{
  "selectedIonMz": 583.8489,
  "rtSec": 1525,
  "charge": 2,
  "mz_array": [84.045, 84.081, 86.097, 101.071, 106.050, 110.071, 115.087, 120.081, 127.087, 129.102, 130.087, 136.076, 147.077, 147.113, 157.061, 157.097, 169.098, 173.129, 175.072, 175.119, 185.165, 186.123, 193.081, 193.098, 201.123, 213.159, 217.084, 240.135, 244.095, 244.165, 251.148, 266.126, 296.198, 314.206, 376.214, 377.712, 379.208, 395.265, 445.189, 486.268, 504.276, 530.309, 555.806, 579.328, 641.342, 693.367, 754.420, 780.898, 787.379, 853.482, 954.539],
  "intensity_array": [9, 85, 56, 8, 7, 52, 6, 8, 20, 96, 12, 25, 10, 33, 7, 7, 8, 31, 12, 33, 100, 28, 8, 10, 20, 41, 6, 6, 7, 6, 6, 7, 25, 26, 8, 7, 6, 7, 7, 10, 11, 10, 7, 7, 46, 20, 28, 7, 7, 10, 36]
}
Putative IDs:
1) VLTVIHQTQK - almost certain, 99%
Mods: none
Formula: C52H91N15O15
Calculated mass: 1165.6819 Da
Precursor mass error: +1.1 ppm
Cleavages seen: 7 of 9
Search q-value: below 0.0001
Order not shown by the fragments: V1-L2, T8-Q9
Matched peaks: 84.045 (imm(Q-NH3)), 84.081 (imm(K-NH3)), 86.097 (imm(L/I)), 101.071 (imm(Q)), 110.071 (imm(H)), 129.102 (y1-H2O), 130.087 (y1-NH3), 147.113 (y1), 173.129 (internal TV-CO), 185.165 (a2), 201.123 (internal TV), 213.159 (b2), 251.148 (internal IH), 266.126 (internal HQ), 296.198 (b3-H2O), 314.206 (b3), 376.214 (y3), 377.712 (y6^2), 379.208 (internal IHQ), 395.265 (b4-H2O), 486.268 (y4-H2O), 504.276 (y4), 641.342 (y5), 754.420 (y6), 853.482 (y7), 954.539 (y8)

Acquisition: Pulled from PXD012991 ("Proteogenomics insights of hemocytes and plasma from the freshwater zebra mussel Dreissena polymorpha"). This one is from Dreissena polymorpha. Digest: trypsin. Mass spectrometer: Q Exactive.